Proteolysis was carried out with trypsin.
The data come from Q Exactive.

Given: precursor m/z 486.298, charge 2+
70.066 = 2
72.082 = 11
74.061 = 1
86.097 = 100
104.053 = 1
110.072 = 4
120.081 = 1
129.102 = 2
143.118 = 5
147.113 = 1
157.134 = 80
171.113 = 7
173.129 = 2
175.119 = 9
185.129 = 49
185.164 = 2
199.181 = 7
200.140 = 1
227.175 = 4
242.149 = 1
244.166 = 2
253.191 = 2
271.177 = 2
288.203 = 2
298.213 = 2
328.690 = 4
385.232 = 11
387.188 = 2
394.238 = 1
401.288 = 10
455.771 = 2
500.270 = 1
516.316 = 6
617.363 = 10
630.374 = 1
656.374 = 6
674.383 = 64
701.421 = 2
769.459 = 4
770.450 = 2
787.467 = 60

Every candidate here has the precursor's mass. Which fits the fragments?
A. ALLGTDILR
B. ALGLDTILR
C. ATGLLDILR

Best fit: A

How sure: 99%
Ions assigned: imm. L/I 86.097; a2 157.134; y6 674.383; y7 787.467; b2 185.129; y7-H2O²⁺ 385.232; y3 401.288; y5 617.363; y1 175.119; int(LL-CO) 199.181; int(LG) 171.113; y6-H2O 656.374; y4 516.316; int(LG-CO) 143.118; y6-H2O²⁺ 328.690; y7-H2O 769.459; int(LL) 227.175; y2 288.203; y7-H2O+i 770.450; int(LGTD) 387.188; b3 298.213; y2-NH3 271.177; y7²⁺ 394.238; imm. T 74.061